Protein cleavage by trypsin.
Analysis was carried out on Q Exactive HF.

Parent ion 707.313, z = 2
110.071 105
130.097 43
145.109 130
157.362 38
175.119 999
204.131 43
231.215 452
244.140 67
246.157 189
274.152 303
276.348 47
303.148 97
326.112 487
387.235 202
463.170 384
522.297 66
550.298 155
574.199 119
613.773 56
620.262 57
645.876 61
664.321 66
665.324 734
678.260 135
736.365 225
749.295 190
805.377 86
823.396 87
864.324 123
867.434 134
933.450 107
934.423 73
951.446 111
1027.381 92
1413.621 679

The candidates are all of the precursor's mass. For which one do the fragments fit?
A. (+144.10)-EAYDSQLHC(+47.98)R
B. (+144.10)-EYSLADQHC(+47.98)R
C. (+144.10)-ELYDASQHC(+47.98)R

Choose C, (+144.10)-ELYDASQHC(+47.98)R. Ion types: b and y; matched: 6 for A, 7 for B and 15 for C.

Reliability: strong, 90%
Fragment assignments: 175.119 = y1, 326.112 = y2, 463.170 = y3, 678.260 = y5, 749.295 = y6, 864.324 = y7, 1027.381 = y8, 274.152 = b1, 387.235 = b2, 550.298 = b3, 665.324 = b4, 736.365 = b5, 823.396 = b6, 951.446 = b7, 620.262 = b9²⁺, 574.199 = y4-NH3, 805.377 = b6-H2O, 933.450 = b7-H2O, 934.423 = b7-NH3, 246.157 = a1, 522.297 = a3, 1413.621 = precursor, 110.071 = imm. H, 145.109 = whole tag